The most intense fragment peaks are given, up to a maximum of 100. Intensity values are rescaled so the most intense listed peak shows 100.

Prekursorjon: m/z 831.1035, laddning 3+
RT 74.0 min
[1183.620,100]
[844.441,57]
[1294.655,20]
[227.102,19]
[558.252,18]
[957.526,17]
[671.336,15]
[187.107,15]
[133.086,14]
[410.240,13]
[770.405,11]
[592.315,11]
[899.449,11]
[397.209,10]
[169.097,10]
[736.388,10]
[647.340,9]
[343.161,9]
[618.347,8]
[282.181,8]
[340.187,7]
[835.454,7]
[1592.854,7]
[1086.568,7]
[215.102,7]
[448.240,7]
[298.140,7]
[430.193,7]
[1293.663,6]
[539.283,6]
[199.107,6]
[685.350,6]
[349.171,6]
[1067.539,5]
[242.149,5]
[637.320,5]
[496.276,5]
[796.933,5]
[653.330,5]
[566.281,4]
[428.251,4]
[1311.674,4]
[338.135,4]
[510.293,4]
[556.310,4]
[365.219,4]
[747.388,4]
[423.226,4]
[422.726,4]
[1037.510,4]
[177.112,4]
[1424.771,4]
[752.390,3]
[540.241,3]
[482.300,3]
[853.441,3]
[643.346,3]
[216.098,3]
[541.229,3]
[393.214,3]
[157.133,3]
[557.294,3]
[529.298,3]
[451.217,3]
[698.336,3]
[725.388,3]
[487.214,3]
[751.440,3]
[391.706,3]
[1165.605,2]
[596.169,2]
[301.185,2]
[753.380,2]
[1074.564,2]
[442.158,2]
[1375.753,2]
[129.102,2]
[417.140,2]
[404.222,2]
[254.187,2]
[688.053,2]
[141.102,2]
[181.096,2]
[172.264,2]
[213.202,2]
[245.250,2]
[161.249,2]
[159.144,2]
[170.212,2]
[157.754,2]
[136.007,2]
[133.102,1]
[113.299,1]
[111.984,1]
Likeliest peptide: DVQSGAIVEPAIQPELPEAVVSDK, 50% or DVQSGAIVEPALQPELPEAVVSDK, 50%
The I/L forms fit the peaks equally well.
Ions assigned under the best match: y3 +SDK at 349.171, y4 +V at 448.240, y6 +AV at 618.347, y7 +E at 747.388, y8 +P at 844.441, y8^2+ at 422.726, y9 +L at 957.526, y10 +E at 1086.568, y11 +P at 1183.620, y11^2+ at 592.315, y12 +Q at 1311.674, y13 +I at 1424.771, y15 +PA at 1592.854, y15^2+ at 796.933, b2 +DV at 215.102, b3 +Q at 343.161, b4 +S at 430.193, b5 +G at 487.214, b6 +A at 558.252, b7 +I at 671.336, b8 +V at 770.405, b9 +E at 899.449, b11 +PA at 1067.539, y1-H2O at 129.102, y5-H2O at 529.298, y11-H2O at 1165.605, y12-H2O at 1293.663, y12-NH3 at 1294.655, y12-H2O^2+ at 647.340, b6-H2O at 540.241, b6-NH3 at 541.229, b7-H2O at 653.330, b8-H2O at 752.390, b8-NH3 at 753.380, a2 at 187.107, int PA-CO at 141.102, int PA at 169.097, int EP-CO at 199.107, int QS at 216.098, int EP at 227.102, int IQ at 242.149, int PAI at 282.181, int EPA at 298.140, int PEL at 340.187, int VEPA at 397.209, int PAIQ at 410.240, int PEAVV at 496.276, int PELPE at 566.281, int PELPEA at 637.320, y8^2+ M+1 at 423.226

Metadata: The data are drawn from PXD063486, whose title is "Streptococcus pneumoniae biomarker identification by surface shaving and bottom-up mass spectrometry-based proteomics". The sample was sourced from Streptococcus pneumoniae. Experimental condition: strain: CCUG 17113; material: intact cells (surface-shaved peptides); medium: Columbia agar with 5% horse blood; time: 18 h (stationary phase); extract: trypsin surface shaving; method: Orbitrap Fusion Lumos, DDA. Enzymatic digestion was performed using trypsin.